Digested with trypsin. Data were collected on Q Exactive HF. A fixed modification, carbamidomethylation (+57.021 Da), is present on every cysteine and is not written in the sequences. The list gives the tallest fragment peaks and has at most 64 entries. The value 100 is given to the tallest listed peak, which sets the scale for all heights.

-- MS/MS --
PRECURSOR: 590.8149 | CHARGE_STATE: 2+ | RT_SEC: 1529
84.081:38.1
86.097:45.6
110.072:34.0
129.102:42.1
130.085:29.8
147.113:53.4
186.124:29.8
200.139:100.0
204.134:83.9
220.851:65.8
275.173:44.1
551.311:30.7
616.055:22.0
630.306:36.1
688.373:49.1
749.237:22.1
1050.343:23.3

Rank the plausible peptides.
NIQHHYLAGK (99%)

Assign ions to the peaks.
84.081,Imm-K-NH3
86.097,Imm-L/I
110.072,Imm-H
129.102,y1-H2O
130.085,y1-NH3
147.113,y1
186.124,y2-H2O
200.139,a2
204.134,y2
275.173,y3
551.311,y5
630.306,b5
688.373,y6